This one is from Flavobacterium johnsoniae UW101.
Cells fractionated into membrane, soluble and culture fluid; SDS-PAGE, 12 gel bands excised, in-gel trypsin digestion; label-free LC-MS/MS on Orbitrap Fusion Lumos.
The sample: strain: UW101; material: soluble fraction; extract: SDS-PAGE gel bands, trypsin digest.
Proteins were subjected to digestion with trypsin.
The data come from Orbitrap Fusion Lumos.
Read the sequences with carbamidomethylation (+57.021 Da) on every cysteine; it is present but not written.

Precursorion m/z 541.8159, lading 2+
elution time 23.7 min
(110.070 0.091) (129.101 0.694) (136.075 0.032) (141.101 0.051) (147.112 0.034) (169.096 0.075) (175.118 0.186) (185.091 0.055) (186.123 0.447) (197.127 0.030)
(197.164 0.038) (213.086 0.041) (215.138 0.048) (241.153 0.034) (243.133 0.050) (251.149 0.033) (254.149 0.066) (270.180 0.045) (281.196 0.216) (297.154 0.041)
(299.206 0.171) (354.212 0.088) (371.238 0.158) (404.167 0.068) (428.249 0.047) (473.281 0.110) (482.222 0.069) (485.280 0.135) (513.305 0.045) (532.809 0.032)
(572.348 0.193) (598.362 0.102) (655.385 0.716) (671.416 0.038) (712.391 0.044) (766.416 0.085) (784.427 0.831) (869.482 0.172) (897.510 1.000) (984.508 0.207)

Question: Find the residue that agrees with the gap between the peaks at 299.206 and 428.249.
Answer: A residue mass of 129.043, that of glutamate (E), matches the observed gap of 129.043.

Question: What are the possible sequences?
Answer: GKLEGINPVR - 99%

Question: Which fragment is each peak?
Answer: b2-NH3 = 169.10, y1 = 175.12, b2 = 186.12, internal PV = 197.13, internal LE-CO = 215.14, internal LE = 243.13, b3-H2O = 281.20, b3 = 299.21, y3-NH3 = 354.21, y3 = 371.24, b4 = 428.25, y4 = 485.28, y9^2 = 513.31, precursor-H2O^2 = 532.81, y6 = 655.39, b7 = 712.39, y7-H2O = 766.42, y7 = 784.43, y8 = 897.51

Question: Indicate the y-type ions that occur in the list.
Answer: y1, y3, y4, y6, y7, y8 and y9.

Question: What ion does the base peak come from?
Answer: m/z 897.510 is due to y8, that is, the last 8 residues (LEGINPVR), charge 1+.